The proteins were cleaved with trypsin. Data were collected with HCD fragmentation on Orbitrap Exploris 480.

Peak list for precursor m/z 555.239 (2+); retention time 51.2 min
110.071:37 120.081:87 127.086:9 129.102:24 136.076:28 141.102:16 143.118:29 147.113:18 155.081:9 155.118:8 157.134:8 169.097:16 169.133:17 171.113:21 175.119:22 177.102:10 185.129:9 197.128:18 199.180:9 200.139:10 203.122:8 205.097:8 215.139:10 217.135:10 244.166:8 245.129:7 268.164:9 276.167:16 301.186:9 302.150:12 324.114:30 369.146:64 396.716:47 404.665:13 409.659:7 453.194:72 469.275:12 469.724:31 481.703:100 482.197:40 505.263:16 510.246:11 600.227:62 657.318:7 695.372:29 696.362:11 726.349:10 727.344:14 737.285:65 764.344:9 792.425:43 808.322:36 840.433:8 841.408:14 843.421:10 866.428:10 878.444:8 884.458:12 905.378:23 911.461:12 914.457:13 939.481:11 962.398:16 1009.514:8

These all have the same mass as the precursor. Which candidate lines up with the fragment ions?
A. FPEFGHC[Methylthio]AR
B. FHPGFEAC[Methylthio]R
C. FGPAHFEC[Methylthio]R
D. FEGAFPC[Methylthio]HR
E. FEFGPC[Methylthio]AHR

FGPAHFEC[Methylthio]R, option C. Series b and y, matched ions: 4 for A, 4 for B, 15 for C, 3 for D and 3 for E.

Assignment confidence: firm
Fragment ions: y(1) (175.119) | y(2) (324.114) | y(4) (600.227) | y(5) (737.285) | y(5)²⁺ (369.146) | y(6) (808.322) | y(6)²⁺ (404.665) | y(7) (905.378) | y(7)²⁺ (453.194) | y(8) (962.398) | y(8)²⁺ (481.703) | b(2) (205.097) | b(3) (302.150) | b(5) (510.246) | b(6) (657.318) | a(2) (177.102) | internal GP-CO (127.086) | internal PA-CO (141.102) | internal GP (155.081) | internal PA (169.097) | immonium H (110.071) | immonium F (120.081)